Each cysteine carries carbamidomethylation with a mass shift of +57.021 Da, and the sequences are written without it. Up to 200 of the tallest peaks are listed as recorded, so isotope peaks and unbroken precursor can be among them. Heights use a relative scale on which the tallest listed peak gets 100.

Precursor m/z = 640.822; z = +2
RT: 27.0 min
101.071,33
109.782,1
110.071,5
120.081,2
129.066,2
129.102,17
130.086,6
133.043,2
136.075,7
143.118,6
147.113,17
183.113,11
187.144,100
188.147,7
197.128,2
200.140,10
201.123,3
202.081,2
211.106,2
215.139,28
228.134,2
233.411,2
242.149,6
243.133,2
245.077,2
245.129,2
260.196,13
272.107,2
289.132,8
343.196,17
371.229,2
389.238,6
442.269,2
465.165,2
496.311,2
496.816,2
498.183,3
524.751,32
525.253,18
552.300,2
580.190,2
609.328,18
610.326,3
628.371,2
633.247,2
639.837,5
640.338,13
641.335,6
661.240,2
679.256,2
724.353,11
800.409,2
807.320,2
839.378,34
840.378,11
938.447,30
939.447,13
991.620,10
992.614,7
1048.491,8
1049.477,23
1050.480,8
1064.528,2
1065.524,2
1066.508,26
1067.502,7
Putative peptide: TLQVDDGYEIK 99%
PTMs: none | Elemental formula: C56H89N13O21 | Calculated monoisotopic mass: 1279.6296 Da | Share of listed intensity explained: 81% | Bonds covered: 9 of 10 | Protein match: Pre-mRNA-processing factor 19 (NEZAVI_LOCUS12453, A0A9P0MQX8) | Location: 429-439 | Organism: Nezara viridula | Neutral mass: 1279.629 Da
Explained peaks: y1 at 147.113, y2 at 260.196, y3 at 389.238, y4 at 552.300, y5 at 609.328, y6 at 724.353, y7 at 839.378, y8 at 938.447, y9 at 1066.508, b2 at 215.139, b3 at 343.196, b4 at 442.269, y1-H2O at 129.102, y1-NH3 at 130.086, y3-H2O at 371.229, y9-H2O at 1048.491, y9-NH3 at 1049.477, y9-H2O^2+ at 524.751, b2-H2O at 197.128, a2 at 187.144, QV-CO internal at 200.140, QV internal at 228.134, LQ internal at 242.149, EI internal at 243.133, immonium Q at 101.071, immonium Y at 136.075, a2 13C at 188.147, y9-H2O^2+ 13C at 525.253, y7 13C at 840.378, y8 13C at 939.447, y9-NH3 13C at 1050.480, y9 13C at 1067.502

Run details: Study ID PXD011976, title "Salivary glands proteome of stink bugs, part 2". The origin of the sample is Nezara viridula. Conditions of this sample: material: salivary glands; sex and stage: mature female; extract: soluble protein extract, trypsin digest. Proteins were subjected to digestion with trypsin. Instrument | Q Exactive Plus.